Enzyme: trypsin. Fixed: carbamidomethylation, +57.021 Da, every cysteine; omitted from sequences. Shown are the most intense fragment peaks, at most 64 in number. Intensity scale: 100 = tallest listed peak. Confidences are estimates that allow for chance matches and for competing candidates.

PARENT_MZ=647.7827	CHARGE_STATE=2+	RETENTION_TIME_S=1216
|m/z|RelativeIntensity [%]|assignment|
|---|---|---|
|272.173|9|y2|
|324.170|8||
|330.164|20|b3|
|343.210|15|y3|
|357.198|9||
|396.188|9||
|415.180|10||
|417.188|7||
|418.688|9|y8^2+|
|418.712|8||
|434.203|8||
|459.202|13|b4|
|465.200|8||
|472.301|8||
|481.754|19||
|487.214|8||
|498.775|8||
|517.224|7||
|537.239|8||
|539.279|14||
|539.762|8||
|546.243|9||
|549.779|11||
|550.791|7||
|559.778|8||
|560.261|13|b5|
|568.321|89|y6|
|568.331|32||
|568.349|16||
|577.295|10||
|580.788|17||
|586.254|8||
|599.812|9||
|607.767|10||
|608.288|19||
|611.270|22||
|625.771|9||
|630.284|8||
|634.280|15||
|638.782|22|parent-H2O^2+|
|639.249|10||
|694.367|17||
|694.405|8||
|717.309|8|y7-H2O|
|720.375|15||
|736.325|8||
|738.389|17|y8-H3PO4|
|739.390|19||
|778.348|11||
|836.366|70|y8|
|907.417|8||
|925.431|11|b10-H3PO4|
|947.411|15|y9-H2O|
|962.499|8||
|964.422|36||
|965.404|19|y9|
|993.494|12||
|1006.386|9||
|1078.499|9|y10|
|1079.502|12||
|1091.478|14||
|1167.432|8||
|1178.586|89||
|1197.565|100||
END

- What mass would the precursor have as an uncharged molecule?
  Evaluating 2 × (m/z − 1.00728) gives 1293.551 Da.

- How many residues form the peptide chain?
  12 residues in total.

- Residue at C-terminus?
  It is arginine (R).

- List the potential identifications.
  TDLETS(+79.97)PGAAPR, 90%